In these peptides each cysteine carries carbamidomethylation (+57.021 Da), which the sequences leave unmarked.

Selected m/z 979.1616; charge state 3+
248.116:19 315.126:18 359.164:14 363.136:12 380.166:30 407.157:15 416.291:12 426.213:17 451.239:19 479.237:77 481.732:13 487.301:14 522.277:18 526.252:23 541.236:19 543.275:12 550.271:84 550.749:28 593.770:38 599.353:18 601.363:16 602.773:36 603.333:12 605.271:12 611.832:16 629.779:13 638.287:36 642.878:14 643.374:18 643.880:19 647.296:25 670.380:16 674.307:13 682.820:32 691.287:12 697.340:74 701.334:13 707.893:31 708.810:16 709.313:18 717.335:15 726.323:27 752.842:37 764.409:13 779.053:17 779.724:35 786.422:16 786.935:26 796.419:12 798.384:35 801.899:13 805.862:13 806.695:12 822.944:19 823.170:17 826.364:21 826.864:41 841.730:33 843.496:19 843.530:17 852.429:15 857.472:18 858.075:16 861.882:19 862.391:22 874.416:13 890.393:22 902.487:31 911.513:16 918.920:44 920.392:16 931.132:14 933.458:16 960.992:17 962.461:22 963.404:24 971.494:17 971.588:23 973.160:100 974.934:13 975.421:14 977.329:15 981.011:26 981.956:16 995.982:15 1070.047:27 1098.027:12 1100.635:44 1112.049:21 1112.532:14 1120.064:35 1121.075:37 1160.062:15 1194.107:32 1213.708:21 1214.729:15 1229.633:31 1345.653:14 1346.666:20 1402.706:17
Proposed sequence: HGANVAFTYSSSAASAEALEKELNALGVK
How sure: 0.99
Monoisotopic mass: 2934.4723 Da
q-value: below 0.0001
Measured neutral mass: 2934.463 Da
Fragment assignments: p-H2O³⁺ (973.160) | b6 (550.271) | b5 (479.237) | b7 (697.340) | y10 (1100.635) | b17²⁺ M+1 (826.864) | b16-H2O²⁺ (752.842) | b12-H2O²⁺ (602.773) | b13-H2O²⁺ (638.287) | b8 (798.384) | y22²⁺ (1120.064) | b14²⁺ (682.820) | b4 (380.166) | b15²⁺ (726.323) | b13²⁺ (647.296) | y9 (971.588) | b18²⁺ M+1 (862.391) | b17²⁺ (826.364) | y11 (1213.708) | b18²⁺ (861.882) | b3-H2O (248.116) | y12²⁺ M+2 (643.880) | a5 (451.239) | y8 (843.496) | a6 (522.277) | y17²⁺ (857.472) | y12²⁺ M+1 (643.374) | y15²⁺ (786.422) | y6 (601.363) | b15-H2O²⁺ (717.335) | b27²⁺ (1345.653) | y12²⁺ (642.878) | b14-NH3²⁺ (674.307) | b4-NH3 (363.136) | y4 (416.291)

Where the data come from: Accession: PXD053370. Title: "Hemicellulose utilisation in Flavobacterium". Sample source (organism): Flavobacterium sp. F52. Sample details: strain: DSM2064 (UW101); material: whole cells; medium: minimal A medium with glucose. Protease used: trypsin. The spectra were recorded on Orbitrap Fusion.